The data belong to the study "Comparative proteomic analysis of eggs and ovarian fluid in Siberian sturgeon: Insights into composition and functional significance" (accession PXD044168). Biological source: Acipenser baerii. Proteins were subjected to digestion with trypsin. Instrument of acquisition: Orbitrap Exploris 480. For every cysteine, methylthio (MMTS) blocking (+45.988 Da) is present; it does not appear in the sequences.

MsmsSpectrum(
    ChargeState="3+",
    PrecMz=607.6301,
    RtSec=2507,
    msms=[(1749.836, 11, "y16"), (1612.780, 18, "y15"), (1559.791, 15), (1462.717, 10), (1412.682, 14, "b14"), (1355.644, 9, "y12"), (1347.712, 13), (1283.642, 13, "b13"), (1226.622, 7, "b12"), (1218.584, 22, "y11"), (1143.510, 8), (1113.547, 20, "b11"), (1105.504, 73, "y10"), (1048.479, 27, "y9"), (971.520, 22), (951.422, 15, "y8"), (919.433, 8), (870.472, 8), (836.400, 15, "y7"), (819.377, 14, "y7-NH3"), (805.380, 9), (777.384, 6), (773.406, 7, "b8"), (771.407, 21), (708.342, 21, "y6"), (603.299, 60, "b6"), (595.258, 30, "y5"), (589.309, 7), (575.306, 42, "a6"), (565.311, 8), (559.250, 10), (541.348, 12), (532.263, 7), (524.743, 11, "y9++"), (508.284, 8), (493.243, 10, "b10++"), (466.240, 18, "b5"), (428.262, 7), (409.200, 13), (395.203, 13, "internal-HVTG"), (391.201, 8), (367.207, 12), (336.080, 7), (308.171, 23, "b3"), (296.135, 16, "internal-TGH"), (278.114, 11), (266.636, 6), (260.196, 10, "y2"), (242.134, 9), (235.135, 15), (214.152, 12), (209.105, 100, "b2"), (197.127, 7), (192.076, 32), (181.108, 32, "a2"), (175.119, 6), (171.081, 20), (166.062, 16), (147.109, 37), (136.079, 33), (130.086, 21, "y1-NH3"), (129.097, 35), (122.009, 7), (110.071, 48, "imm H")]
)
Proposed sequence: AHVTGHLGPDQLGECLK (99%)
Chemical formula: C77H125N23O24S2
Monoisotopic mass: 1819.8709 Da
Cleavages seen: 14 of 16
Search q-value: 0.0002
Observed mass: 1819.868 Da
Stretches of unproven order: T4-G5, L16-K17